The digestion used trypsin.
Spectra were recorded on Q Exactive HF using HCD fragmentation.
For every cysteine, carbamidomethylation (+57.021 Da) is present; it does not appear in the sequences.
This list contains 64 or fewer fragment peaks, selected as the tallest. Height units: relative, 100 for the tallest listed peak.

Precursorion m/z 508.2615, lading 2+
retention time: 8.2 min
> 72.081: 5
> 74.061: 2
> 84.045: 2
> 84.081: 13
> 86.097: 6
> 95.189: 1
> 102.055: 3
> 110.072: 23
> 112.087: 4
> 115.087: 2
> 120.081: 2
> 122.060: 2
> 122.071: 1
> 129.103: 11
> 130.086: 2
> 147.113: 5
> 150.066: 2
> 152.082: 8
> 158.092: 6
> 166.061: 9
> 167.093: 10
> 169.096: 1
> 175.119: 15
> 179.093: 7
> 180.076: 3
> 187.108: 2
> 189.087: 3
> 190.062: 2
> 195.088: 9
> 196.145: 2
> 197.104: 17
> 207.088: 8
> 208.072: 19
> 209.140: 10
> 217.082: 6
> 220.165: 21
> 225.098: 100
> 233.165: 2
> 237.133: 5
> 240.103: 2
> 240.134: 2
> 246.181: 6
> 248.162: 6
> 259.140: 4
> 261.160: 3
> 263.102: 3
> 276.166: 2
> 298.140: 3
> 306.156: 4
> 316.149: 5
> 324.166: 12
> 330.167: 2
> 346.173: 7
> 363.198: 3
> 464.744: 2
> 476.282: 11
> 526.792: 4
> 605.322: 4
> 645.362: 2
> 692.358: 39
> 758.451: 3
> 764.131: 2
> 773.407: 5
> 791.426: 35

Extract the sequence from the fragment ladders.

The precursor ion (m/z 508.2615, charge 2+) has a neutral mass of 1014.508 Da.

In the y series, reading runs from the C-terminus and begins at water plus a proton (19.018):
y1 175.119: +156.101 = R
y2 276.166: +101.047 = T
y3 363.198: +87.032 = S
y4 476.282: +113.084 = L/I
y5 605.322: +129.040 = E
y6 692.358: +87.036 = S
y7 791.426: +99.068 = V
The last y ion falls 224.09 short of MH+, which corresponds to possibly H + S (order not shown)

b ions read from the N-terminal end; the starting point is a proton (1.007):
b2 225.098: +224.091 = possibly H + S (order not shown)
b3 324.166: +99.068 = V

These singly charged ions give only part of the sequence: (224.091 Da)VSELSTR. Leu and Ile weigh the same, so both are written L.

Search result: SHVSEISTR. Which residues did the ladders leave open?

224.091: SH, 224.091 by calculation
The peptide's calculated mass is 1014.509 Da.

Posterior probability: 0.99
Ion assignments: imm. V 72.08; imm. T 74.06; imm. E-18 84.05; imm. L/I 86.10; imm. E 102.06; imm. H 110.07; imm. R-17 112.09; y1-17 158.09; internal VS-18 169.10; y1 175.12; internal VS 187.11; internal ST 189.09; a2 197.10; b2-18 207.09; internal HV-28 209.14; internal SE 217.08; b2 225.10; internal HV 237.13; y2-17 259.14; y2 276.17; internal VSE-18 298.14; b3-18 306.16; internal VSE 316.15; b3 324.17; internal SEI 330.17; y3-17 346.17; y3 363.20; y8^2 464.74; y4 476.28; y5 605.32; y6 692.36; y7-18 773.41; y7 791.43